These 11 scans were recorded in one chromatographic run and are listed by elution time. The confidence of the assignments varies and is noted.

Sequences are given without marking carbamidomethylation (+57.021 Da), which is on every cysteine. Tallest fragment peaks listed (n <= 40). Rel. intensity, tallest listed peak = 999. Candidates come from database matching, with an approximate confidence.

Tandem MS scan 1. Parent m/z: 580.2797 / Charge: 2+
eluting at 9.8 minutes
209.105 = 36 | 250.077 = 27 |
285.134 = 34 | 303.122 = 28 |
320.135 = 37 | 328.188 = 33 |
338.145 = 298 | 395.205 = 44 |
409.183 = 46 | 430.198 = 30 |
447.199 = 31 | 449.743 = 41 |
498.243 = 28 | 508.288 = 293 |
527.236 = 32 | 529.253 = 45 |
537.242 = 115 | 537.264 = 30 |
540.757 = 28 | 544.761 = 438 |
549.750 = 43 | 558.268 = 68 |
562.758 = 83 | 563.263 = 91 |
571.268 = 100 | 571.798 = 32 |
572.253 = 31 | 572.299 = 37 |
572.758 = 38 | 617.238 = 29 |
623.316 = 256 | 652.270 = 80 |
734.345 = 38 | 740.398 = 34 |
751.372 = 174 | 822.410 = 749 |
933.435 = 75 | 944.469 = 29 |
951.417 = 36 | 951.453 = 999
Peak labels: {"b2": 209.105, "b3-H2O": 320.135, "b3": 338.145, "y3": 395.205, "b4": 409.183, "y4": 508.288, "b5": 537.242, "y9(2+)": 544.761, "p-H2O(2+)": 571.268, "y5": 623.316, "b6": 652.270, "y6-NH3": 734.345, "y6": 751.372, "y7": 822.410, "y8-H2O": 933.435, "y8": 951.453}
Putative IDs:
#1 AHEAQDIGYR 0.99
Mods: none | Backbone bonds with an ion: 7 of 9 | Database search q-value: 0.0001 | Measured neutral mass: 1158.545 Da

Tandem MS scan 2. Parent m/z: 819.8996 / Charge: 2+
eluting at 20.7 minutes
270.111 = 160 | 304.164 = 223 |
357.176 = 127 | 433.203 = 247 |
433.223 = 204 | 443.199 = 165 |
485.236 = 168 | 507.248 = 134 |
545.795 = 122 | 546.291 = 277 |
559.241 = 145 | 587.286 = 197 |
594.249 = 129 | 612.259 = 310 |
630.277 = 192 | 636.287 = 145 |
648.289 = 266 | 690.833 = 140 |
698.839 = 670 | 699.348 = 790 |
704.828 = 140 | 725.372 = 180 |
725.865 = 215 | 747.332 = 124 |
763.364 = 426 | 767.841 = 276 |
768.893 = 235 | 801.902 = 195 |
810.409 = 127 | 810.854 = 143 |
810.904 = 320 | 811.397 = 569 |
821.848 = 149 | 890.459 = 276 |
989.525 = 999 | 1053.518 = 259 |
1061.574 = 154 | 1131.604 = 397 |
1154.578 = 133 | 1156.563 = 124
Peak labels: {"y2": 304.164, "b3": 357.176, "y3": 433.203, "b4": 485.236, "y4": 546.291, "y11(2+)": 698.839, "y12(2+)": 763.364, "p-H2O(2+)": 810.904, "p-NH3(2+)": 811.397, "y7": 890.459, "y8": 1053.518, "y9": 1154.578}
Putative IDs:
#1 IENQTYSEKIEER 0.99
Mods: none | Backbone bonds with an ion: 9 of 12 | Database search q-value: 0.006 | Measured neutral mass: 1637.785 Da

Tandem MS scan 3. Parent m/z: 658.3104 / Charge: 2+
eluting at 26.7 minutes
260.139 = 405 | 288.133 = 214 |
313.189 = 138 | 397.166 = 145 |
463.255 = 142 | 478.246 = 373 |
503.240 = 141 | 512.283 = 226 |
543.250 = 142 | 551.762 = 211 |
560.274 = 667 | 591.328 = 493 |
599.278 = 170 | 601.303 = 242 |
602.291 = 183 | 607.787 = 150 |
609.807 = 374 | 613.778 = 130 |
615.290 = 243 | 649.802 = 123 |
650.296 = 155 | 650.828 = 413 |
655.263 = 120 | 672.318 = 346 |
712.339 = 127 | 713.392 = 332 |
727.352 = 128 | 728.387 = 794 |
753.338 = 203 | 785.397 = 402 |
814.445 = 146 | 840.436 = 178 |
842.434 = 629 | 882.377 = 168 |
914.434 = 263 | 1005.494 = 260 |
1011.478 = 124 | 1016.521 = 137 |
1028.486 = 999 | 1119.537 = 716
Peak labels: {"a2": 260.139, "b2": 288.133, "int(CHV)": 397.166, "y4": 512.283, "y9-NH3(2+)": 599.278, "y9(2+)": 607.787, "p-NH3(2+)": 649.802, "y5": 672.318, "y6": 785.397, "y7": 914.434, "y8": 1028.486}
Putative IDs:
#1 TWNELCHVEK 0.99
Mods: only the fixed ones | Backbone bonds with an ion: 6 of 9 | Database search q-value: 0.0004 | Measured neutral mass: 1314.606 Da

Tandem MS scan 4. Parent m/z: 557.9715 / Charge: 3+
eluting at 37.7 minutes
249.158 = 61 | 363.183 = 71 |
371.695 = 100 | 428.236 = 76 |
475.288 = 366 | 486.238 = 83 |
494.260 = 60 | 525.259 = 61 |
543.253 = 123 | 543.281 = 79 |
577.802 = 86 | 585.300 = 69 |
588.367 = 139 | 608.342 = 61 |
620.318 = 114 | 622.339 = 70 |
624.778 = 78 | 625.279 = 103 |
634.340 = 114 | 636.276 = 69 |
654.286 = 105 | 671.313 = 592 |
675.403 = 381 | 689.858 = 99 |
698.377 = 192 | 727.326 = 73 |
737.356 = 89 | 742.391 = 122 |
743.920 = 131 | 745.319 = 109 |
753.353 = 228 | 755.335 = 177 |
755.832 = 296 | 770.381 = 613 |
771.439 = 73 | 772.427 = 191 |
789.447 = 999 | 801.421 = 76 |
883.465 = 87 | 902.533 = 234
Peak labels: {"y5": 475.288, "b5": 543.253, "y6": 588.367, "b6-NH3": 654.286, "b6": 671.313, "y7": 675.403, "a7": 742.391, "y14(2+)": 743.920, "b7-NH3": 753.353, "b7": 770.381, "y8-H2O": 771.439, "y8-NH3": 772.427, "y8": 789.447, "b8": 883.465, "y9": 902.533}
Putative IDs:
#1 GQNKDQVINSIGALSK 0.50
#2 GQNKDQVLNSIGALSK 0.50
Measured neutral mass: 1670.893 Da

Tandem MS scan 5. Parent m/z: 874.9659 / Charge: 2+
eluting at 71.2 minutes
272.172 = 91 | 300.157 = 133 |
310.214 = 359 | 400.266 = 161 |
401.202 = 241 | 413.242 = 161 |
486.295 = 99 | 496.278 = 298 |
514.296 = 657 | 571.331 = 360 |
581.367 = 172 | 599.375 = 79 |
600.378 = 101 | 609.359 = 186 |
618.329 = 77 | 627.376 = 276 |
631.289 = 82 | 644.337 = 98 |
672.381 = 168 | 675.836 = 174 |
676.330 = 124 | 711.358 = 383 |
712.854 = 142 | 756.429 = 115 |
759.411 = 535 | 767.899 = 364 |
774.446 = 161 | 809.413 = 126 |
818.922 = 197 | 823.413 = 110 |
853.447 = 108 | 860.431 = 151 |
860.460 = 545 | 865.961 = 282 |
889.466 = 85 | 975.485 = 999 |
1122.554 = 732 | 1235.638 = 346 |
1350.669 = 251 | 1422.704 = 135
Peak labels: {"y2": 272.172, "int(IAD)": 300.157, "b3-H2O": 310.214, "y3": 400.266, "int(TIAD)": 401.202, "int(IADL)": 413.242, "a5": 486.295, "b5-H2O": 496.278, "b5": 514.296, "y6": 571.331, "a6": 599.375, "b6-H2O": 609.359, "y12(2+)": 618.329, "b6": 627.376, "y7": 672.381, "y13(2+)": 675.836, "y14(2+)": 711.358, "b7-H2O": 756.429, "y8": 759.411, "y15(2+)": 767.899, "b7": 774.446, "y16-H2O(2+)": 809.413, "y9": 860.460, "p-H2O(2+)": 865.961, "b8": 889.466, "y10": 975.485, "y11": 1122.554, "b12": 1235.638, "y13": 1350.669}
Putative IDs:
#1 LTIADLFDTSTGGGKPR 0.99
Mods: none | Backbone bonds with an ion: 13 of 16 | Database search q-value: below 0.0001 | Measured neutral mass: 1747.917 Da

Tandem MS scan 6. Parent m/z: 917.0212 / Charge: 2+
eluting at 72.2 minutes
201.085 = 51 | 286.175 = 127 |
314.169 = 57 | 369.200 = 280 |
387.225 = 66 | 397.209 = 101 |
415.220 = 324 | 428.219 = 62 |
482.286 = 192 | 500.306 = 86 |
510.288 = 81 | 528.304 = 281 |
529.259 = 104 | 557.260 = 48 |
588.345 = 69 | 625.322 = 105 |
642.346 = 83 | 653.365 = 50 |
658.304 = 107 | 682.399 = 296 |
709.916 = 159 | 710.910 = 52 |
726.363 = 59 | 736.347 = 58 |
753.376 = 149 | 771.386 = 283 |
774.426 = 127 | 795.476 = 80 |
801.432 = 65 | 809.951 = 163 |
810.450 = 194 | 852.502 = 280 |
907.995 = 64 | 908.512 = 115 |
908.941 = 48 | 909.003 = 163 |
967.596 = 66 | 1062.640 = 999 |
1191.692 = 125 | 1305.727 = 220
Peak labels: {"int(AE)": 201.085, "b3": 286.175, "int(IAE)": 314.169, "y3": 369.200, "a4": 387.225, "b4-H2O": 397.209, "b4": 415.220, "y4": 482.286, "a5": 500.306, "b5-H2O": 510.288, "b5": 528.304, "b6-NH3": 625.322, "b6": 642.346, "y12(2+)": 653.365, "y6": 682.399, "y13(2+)": 709.916, "b7-H2O": 753.376, "b7": 771.386, "y14(2+)": 774.426, "y7": 795.476, "y15-NH3(2+)": 801.432, "y15(2+)": 809.951, "y15(2+) isotope": 810.450, "y8": 852.502, "p-H2O(2+)": 907.995, "p-NH3(2+)": 908.512, "y10": 1062.640, "y11": 1191.692, "y12": 1305.727}
Putative IDs:
#1 TIAEINEPLGLSLIGHR 0.99
Mods: none | Backbone bonds with an ion: 11 of 16 | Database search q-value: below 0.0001 | Measured neutral mass: 1832.028 Da

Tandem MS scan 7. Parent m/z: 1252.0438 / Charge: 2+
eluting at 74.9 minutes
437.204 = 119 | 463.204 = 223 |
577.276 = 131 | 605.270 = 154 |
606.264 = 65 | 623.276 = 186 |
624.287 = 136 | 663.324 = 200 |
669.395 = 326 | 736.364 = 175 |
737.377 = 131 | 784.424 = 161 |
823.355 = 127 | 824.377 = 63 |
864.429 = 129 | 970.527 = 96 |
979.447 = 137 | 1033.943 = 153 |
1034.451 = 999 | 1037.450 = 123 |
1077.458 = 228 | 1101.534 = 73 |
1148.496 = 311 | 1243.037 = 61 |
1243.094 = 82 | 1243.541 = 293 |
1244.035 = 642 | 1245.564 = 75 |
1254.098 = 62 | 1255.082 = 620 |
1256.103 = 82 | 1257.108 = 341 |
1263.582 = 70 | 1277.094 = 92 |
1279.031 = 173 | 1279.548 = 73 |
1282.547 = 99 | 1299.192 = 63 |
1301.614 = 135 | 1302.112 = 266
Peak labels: {"b4": 437.204, "y3": 463.204, "b5-H2O": 605.270, "b5": 623.276, "y5": 663.324, "b6": 736.364, "y6": 823.355, "b7": 864.429, "b8": 979.447, "y16(2+)": 1033.943, "y8": 1034.451, "y17(2+)": 1077.458, "y9": 1148.496, "p-H2O(2+)": 1243.037, "p-NH3(2+)": 1243.541, "p-NH3(2+) isotope": 1244.035}
Putative IDs:
#1 SYVSWLQDNDFNPNCSLCQR 0.99
Mods: only the fixed ones | Backbone bonds with an ion: 11 of 19 | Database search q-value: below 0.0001 | Measured neutral mass: 2502.073 Da

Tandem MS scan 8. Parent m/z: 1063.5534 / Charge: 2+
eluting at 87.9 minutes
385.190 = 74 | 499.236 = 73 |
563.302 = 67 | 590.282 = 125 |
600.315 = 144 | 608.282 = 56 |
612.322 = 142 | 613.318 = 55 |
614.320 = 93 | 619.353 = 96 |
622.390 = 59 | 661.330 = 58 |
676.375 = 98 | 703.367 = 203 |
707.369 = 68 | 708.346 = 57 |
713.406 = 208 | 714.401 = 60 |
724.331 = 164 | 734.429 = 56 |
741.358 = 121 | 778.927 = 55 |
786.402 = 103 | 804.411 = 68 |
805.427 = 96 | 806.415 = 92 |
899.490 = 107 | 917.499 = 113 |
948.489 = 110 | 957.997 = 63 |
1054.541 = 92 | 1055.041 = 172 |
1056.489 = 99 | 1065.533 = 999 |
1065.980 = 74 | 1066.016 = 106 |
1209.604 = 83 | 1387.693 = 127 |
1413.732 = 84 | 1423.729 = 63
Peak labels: {"b5": 590.282, "y5": 619.353, "y6": 676.375, "b6": 703.367, "b7-H2O": 786.402, "b7": 804.411, "b8-H2O": 899.490, "b8": 917.499, "y9": 948.489, "p-H2O(2+)": 1054.541, "p-NH3(2+)": 1055.041, "y11": 1209.604, "y13": 1423.729}
Putative IDs:
#1 LPESYLTLFNGTNGPFTVR 0.90
Mods: none | Backbone bonds with an ion: 7 of 18 | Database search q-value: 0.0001 | Measured neutral mass: 2125.092 Da

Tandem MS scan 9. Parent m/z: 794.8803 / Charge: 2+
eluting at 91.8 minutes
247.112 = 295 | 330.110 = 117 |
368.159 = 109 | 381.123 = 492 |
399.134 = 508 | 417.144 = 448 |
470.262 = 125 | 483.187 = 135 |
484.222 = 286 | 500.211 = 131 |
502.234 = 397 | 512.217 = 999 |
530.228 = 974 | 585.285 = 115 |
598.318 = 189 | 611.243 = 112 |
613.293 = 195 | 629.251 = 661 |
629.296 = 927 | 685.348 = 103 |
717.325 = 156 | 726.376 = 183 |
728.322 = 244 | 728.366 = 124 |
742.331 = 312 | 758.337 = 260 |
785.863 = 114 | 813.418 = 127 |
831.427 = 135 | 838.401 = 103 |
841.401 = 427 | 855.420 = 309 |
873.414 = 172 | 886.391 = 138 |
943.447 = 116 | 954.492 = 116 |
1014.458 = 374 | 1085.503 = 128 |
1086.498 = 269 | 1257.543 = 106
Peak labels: {"b4-H2O": 399.134, "b4": 417.144, "int(LVEQ)": 470.262, "a5": 502.234, "b5-H2O": 512.217, "b5": 530.228, "b6": 629.296, "y7-H2O": 685.348, "b7": 758.337, "y8-H2O": 813.418, "y8": 831.427, "b8": 886.391, "y9-NH3": 943.447, "b9": 1014.458, "b10": 1085.503, "b12": 1257.543}
Putative IDs:
#1 (-17.03)-QM(+15.99)SALVEQQAGDILS 0.99
Mods: cyclisation to pyroglutamate on the N-terminus and oxidation on M2 | Backbone bonds with an ion: 8 of 14 | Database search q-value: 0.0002 | Source protein: 26S proteasome non-ATPase regulatory subunit 13 (XAT740_LOCUS24193, A0A814X4X4) | Location: 362-376 | Measured neutral mass: 1587.746 Da

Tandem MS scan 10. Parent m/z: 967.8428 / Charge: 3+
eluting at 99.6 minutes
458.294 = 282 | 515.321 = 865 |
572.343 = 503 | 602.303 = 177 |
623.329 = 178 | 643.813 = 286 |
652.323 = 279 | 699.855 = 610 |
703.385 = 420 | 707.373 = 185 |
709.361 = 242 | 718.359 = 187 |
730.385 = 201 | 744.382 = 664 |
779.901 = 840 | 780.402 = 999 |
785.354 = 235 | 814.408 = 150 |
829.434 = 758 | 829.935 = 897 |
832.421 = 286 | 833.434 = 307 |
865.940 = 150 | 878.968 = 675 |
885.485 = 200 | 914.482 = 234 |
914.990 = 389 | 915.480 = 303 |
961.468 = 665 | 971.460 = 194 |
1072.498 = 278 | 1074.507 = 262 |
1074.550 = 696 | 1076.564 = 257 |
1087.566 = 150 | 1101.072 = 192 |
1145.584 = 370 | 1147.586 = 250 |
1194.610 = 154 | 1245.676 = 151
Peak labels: {"y4": 458.294, "y5": 515.321, "y6": 572.343, "b12(2+)": 652.323, "b13-H2O(2+)": 699.855, "y7": 703.385, "b14(2+)": 744.382, "b15(2+)": 779.901, "b15(2+) isotope": 780.402, "y8-H2O": 814.408, "b16(2+)": 829.434, "b16(2+) isotope": 829.935, "y8": 832.421, "b17(2+)": 878.968, "b18(2+)": 914.482, "b18(2+) isotope": 914.990, "y9": 961.468, "y10": 1074.550, "y11": 1145.584}
Putative IDs:
#1 AHPGLTYADLYTLAAVVAIEEMGGPTIK 0.90
Mods: none | Backbone bonds with an ion: 12 of 27 | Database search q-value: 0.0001 | Measured neutral mass: 2900.507 Da

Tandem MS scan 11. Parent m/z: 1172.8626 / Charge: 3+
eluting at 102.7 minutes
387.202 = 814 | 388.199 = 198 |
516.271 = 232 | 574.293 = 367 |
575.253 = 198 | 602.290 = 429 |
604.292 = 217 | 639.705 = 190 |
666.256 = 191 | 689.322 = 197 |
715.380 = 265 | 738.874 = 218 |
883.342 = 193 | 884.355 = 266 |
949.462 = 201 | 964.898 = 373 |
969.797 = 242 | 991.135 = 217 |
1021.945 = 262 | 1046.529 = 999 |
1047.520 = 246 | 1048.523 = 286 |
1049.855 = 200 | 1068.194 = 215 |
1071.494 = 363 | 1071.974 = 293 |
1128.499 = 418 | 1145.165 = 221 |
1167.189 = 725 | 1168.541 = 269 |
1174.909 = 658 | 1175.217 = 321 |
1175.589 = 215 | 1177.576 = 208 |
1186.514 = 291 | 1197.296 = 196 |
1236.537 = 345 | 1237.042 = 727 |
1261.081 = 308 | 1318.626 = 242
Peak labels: {"y3": 387.202, "y10(2+)": 574.293, "y5": 602.290, "y6": 715.380, "b8": 883.342, "y8": 949.462, "b16(2+)": 964.898, "y9": 1046.529, "p-NH3(3+)": 1167.189, "y21(2+)": 1261.081}
Putative IDs:
#1 DAADYFAEIMNCLHNYIVNDTPSFLSQPDR 0.90
Mods: only the fixed ones | Backbone bonds with an ion: 9 of 29 | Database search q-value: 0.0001 | Measured neutral mass: 3515.566 Da

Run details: Biological source: Adineta vaga. Conditions of this sample: material: whole animal soluble protein extract. enzyme=trypsin. Acquisition instrument: timsTOF Pro.